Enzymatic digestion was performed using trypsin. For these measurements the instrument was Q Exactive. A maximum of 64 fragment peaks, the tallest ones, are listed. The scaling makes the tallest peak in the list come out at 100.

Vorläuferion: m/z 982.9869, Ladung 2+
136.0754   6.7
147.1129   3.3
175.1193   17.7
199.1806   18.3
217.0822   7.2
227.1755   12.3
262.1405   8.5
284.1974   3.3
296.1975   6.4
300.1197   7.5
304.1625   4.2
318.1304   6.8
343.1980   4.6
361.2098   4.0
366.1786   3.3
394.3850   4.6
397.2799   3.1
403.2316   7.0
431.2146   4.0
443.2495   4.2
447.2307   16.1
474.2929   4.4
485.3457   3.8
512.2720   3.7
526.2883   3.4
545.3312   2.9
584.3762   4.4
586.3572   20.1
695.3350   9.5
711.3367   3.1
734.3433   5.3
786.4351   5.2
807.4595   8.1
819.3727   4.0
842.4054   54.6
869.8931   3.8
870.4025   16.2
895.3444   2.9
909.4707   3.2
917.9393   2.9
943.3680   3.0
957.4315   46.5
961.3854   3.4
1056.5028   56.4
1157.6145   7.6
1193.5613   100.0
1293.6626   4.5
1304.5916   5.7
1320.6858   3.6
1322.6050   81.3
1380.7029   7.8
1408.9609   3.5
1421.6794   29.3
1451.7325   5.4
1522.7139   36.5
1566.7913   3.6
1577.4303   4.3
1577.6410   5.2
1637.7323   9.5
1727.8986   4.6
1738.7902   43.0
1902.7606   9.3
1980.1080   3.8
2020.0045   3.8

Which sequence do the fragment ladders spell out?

A precursor at m/z 982.9869 with charge 2+ means a neutral mass of 1963.959 Da.

y series (read from the C-terminus; start 19.018, water plus a proton):
y1 175.1193: +156.1015 = R
y2 304.1625: +129.0432 = E
y3 403.2316: +99.0691 = V
y5 695.3350: +292.1034 = a gap (could be E + Y, in either order)
y6 842.4054: +147.0704 = F
y7 957.4315: +115.0261 = D
y8 1056.5028: +99.0713 = V
y9 1193.5613: +137.0585 = H
y10 1322.6050: +129.0437 = E
y11 1421.6794: +99.0744 = V
y12 1522.7139: +101.0345 = T
y13 1637.7323: +115.0184 = D
y14 1738.7902: +101.0579 = T
Step from the last y ion to MH+: 226.18 = maybe L/I + L/I

The b-ion series, read from the N-terminus, with a start of 1.007 (one proton):
b2 227.1755: +226.1682 = maybe L/I + L/I
b4 443.2495: +216.0740 = a gap (could be D + T, or E + S, in either order)
b ion 909.4707: +466.2212 = an unassigned stretch

Result: [gap 226.1682]TDTVEHVDF[gap 292.1034]VER, incomplete where a mass is shown.

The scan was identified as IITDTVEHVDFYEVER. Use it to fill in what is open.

The gap of 226.1682 is II, calculated 226.168.
The gap of 292.1034 is YE, calculated 292.106.
Calculated mass 1963.953 Da; observed 1963.959 Da.

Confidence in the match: very high, 99%
Marked peaks: 1193.56 y9, 1322.61 y10, 1056.50 y8, 842.41 y6, 957.43 y7, 1738.79 y14, 1522.71 y12, 1421.68 y11, 199.18 a2, 175.12 y1, 227.18 b2, 1637.73 y13, 695.34 y5, 300.12 TDT-H2O internal, 217.08 TD internal, 403.23 y3, 318.13 TDT internal, 136.08 imm Y, 1304.59 y10-H2O, 304.16 y2, 443.25 b4, 819.37 y13++, 431.21 ITDT internal, 869.89 y14++, 526.29 b5-H2O, 366.18 VEH internal, 909.47 b8, 711.34 y11++, 917.94 y15-NH3++